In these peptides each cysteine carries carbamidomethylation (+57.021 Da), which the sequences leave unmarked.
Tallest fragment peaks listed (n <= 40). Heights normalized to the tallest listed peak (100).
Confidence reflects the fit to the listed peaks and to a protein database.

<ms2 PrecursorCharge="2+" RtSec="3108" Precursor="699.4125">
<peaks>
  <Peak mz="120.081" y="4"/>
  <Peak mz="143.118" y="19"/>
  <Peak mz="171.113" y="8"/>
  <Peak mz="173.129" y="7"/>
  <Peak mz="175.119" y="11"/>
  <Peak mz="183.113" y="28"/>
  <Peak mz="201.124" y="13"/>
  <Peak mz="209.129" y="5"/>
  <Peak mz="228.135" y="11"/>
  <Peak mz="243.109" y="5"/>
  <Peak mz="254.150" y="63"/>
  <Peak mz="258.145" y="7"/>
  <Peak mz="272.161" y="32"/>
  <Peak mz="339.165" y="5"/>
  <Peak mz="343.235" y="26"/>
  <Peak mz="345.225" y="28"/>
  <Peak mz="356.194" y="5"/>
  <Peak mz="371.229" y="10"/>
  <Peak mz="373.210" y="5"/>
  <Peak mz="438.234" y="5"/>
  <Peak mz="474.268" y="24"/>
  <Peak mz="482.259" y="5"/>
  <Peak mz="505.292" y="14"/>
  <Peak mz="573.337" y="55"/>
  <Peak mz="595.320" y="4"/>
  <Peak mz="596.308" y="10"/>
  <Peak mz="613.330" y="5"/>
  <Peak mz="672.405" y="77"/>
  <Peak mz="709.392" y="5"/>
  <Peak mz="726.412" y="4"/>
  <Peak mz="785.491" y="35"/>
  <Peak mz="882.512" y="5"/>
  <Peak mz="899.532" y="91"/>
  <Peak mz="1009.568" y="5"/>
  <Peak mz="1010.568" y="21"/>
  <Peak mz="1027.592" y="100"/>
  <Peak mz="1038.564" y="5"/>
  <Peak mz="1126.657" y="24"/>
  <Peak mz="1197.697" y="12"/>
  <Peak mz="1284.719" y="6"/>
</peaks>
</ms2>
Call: LSAVQNLVVEGLR
Confidence: 0.99
Modifications: none; Chemical formula: C61H108N18O19; Theoretical neutral mass: 1396.8038 Da; Mass error: +4.7 ppm; Protein's organism: Homo sapiens; Measured neutral mass: 1396.810 Da; Residues the ladder does not order: G11-L12
Marked peaks: {"143.12": "internal AV-28", "171.11": "internal AV", "173.13": "a2", "175.12": "y1", "183.11": "b2-18", "201.12": "b2", "228.14": "internal VQ", "243.11": "internal QN", "254.15": "b3-18", "258.15": "internal SAV", "272.16": "b3", "343.24": "a4", "345.23": "y3", "356.19": "internal QNL", "371.23": "b4", "474.27": "y4", "482.26": "b5-17", "505.29": "y9-18^2+", "573.34": "y5", "595.32": "b6-18", "596.31": "b6-17", "613.33": "b6", "672.41": "y6", "709.39": "b7-17", "726.41": "b7", "785.49": "y7", "882.51": "y8-17", "899.53": "y8", "1010.57": "y9-17", "1027.59": "y9", "1126.66": "y10", "1197.70": "y11", "1284.72": "y12"}

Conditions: The biological source of the sample is Homo sapiens. Fragmentation: HCD.